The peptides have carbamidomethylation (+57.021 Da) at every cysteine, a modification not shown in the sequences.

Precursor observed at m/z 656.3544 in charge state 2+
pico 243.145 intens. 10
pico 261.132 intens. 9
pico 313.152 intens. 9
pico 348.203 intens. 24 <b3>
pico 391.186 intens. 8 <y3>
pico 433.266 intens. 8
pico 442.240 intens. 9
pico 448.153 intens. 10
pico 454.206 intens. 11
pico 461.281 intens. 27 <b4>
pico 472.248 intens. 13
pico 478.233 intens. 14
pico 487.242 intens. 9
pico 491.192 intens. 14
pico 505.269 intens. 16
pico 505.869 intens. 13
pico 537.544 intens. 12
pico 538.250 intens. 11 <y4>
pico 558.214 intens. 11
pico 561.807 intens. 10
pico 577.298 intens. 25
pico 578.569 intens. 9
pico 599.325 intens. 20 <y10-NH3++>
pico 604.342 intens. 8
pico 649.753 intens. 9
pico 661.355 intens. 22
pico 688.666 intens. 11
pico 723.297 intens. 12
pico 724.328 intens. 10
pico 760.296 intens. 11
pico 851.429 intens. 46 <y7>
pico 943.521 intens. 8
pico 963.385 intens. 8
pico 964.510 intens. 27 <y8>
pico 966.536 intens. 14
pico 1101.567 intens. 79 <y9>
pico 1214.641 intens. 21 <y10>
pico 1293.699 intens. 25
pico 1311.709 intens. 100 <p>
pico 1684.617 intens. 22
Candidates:
#1 PLHLANKFEDK, 99%
Modifications: none; Molecular formula: C60H94N16O17; Error: -3.1 ppm; Share of listed intensity explained: 50%; Bonds covered: 6 of 10; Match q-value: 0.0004; From protein: Protein disulfide-isomerase A3 (Pdia3, P27773); Protein positions: 208-218; Species: Mus musculus; Residues the ladder does not order: A5-K7, E9-K11

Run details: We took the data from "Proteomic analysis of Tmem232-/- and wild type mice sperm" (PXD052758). Organism of origin: Mus musculus. The proteins were cleaved with trypsin. Data were collected on timsTOF Pro. Fragment m/z values are singly charged equivalents where a charge could be assigned, and as recorded otherwise.